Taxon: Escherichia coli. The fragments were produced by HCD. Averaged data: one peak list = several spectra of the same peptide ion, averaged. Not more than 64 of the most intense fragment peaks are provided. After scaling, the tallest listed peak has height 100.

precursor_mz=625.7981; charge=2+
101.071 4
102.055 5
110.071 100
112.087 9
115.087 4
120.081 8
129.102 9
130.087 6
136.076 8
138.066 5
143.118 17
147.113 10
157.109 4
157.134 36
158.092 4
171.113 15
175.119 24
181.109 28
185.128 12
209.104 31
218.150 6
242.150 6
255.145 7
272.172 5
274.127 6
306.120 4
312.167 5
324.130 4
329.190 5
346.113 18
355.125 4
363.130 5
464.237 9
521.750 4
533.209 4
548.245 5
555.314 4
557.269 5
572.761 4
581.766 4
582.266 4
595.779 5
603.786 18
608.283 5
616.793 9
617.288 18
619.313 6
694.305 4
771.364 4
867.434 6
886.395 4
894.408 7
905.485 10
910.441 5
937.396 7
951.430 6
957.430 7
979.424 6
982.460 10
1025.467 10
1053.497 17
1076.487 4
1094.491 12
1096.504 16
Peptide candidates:
  HADNTLTFGPR and a sodium ion in place of a proton (+21.982 Da), position not fixed by the fragments (prob. 99%)
Annotation:
101.071 4 ?
102.055 5 ?
110.071 100 Imm-H
112.087 9 Imm-R-NH3
115.087 4 ?
120.081 8 Imm-F
129.102 9 ?
130.087 6 ?
136.076 8 ?
138.066 5 ?
143.118 17 ?
147.113 10 ?
157.109 4 y1-H2O
157.134 36 ?
158.092 4 y1-NH3
171.113 15 ?
175.119 24 y1
181.109 28 a2
185.128 12 ?
209.104 31 b2
218.150 6 ?
242.150 6 ?
255.145 7 y2-NH3
272.172 5 y2
274.127 6 ?
306.120 4 ?
312.167 5 y3-NH3
324.130 4 ?
329.190 5 y3
346.113 18 b3
355.125 4 ?
363.130 5 ?
464.237 9 ?
521.750 4 y9^2+
533.209 4 ?
548.245 5 ?
555.314 4 ?
557.269 5 y10^2+
572.761 4 ?
581.766 4 ?
582.266 4 ?
595.779 5 ?
603.786 18 ?
608.283 5 ?
616.793 9 parent-H2O^2+
617.288 18 parent-NH3^2+
619.313 6 ?
694.305 4 ?
771.364 4 ?
867.434 6 ?
886.395 4 ?
894.408 7 ?
905.485 10 y8
910.441 5 ?
937.396 7 ?
951.430 6 a9
957.430 7 ?
979.424 6 b9
982.460 10 ?
1025.467 10 y9-NH3
1053.497 17 ?
1076.487 4 b10
1094.491 12 ?
1096.504 16 y10-NH3